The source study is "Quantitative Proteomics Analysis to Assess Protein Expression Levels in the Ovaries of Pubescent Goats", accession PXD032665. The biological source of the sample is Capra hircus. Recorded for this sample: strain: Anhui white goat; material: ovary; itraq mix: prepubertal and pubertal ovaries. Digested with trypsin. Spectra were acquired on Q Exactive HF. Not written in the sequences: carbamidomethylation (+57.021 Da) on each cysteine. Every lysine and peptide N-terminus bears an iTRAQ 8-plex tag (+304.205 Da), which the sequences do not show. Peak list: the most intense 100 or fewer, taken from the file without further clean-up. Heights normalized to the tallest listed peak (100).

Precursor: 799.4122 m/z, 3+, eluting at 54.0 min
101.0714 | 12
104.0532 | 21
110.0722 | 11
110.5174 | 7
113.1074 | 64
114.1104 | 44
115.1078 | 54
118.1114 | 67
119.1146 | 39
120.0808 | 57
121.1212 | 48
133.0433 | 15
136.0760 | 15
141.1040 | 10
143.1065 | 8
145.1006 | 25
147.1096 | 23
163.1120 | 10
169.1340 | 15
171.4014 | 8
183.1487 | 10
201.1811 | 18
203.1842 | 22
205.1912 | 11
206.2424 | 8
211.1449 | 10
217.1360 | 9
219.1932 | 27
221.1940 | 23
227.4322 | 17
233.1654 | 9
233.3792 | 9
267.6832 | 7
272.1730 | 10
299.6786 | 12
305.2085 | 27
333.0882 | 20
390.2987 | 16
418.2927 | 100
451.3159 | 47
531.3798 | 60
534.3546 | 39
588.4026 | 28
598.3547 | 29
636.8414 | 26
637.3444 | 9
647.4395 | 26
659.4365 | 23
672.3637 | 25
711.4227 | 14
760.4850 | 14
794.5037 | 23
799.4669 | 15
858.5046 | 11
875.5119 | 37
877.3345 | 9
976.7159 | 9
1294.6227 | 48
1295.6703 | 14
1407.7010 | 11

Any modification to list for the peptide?
Yep: oxidation on M15.

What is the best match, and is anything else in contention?
IIGATDSCGDLMFLM(+15.99)K 90%

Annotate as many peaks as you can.
104.0532 imm(M) | 113.1074 reporter | 114.1104 reporter | 115.1078 reporter | 118.1114 reporter | 119.1146 reporter | 121.1212 reporter | 133.0433 imm(C(cam)) | 299.6786 y2^2+ | 333.0882 int CGD | 390.2987 a1 | 418.2927 b1 | 451.3159 y1 | 531.3798 b2 | 534.3546 y2-CH4SO | 588.4026 b3 | 598.3547 y2 | 647.4395 y3-CH4SO | 659.4365 b4 | 760.4850 b5 | 794.5037 y4-CH4SO | 858.5046 y4 | 875.5119 b6 | 1294.6227 b10 | 1407.7010 b11